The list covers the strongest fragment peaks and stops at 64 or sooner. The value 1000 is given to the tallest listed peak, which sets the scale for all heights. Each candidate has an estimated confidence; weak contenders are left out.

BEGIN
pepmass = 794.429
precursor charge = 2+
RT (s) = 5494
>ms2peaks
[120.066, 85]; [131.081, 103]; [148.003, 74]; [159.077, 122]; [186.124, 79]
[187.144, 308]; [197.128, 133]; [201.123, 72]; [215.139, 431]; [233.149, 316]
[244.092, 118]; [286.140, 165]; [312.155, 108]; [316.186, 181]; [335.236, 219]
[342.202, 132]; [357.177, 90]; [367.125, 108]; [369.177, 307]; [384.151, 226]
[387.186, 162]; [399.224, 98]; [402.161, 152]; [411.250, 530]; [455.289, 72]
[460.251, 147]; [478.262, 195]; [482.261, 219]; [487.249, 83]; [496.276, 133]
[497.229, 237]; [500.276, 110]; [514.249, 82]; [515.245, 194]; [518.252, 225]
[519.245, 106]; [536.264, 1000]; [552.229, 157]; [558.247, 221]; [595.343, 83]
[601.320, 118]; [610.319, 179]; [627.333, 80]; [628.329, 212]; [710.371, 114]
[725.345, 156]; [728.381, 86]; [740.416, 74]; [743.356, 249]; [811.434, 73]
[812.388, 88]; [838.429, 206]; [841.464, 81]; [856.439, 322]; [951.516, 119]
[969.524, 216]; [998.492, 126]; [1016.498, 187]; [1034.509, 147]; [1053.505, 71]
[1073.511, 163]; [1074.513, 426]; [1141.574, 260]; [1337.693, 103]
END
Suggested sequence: SAGGELLDLLGDITLT
Est. probability: 0.99
Lower-ranked matches: none
Share of listed intensity explained: 45%
Source protein: AP-1 complex subunit gamma-1 (Ap1g1, P22892)
Order taken from the database: S1-A2, G3-E5, G11-D12, I13-T14
Matched peaks: {"120.066": "y1", "233.149": "y2", "159.077": "b2", "402.161": "b5", "515.245": "b6", "628.329": "b7", "743.356": "b8", "856.439": "b9", "969.524": "b10", "1141.574": "b12", "215.139": "y2-H2O", "316.186": "y3-H2O", "601.320": "y6-H2O", "384.151": "b5-H2O", "497.229": "b6-H2O", "610.319": "b7-H2O", "725.345": "b8-H2O", "838.429": "b9-H2O", "951.516": "b10-H2O", "1337.693": "b14-H2O", "131.081": "a2", "487.249": "a6", "244.092": "int. GGE", "286.140": "int. LGD", "342.202": "int. LLD", "357.177": "int. GGEL", "387.186": "int. GDIT", "399.224": "int. DLLG", "455.289": "int. LLDL"}

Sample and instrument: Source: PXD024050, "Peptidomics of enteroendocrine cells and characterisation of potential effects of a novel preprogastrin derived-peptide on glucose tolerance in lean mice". Source species: Mus musculus. Peptidomics of mouse enteroendocrine cells (FACS-purified NeuroD1/YFP-positive cells), gastrointestinal tissue and primary intestinal culture supernatants to identify novel gut-derived peptides. Designs include regional comparison along the gut, basal versus forskolin/IBMX/glucose-stimulated secretion, and lean versus high fat diet-fed mice. Selected candidate peptides were then tested in vivo for effects on glucose tolerance. The peptides were not produced by a protease digestion step. Spectra from Q Exactive.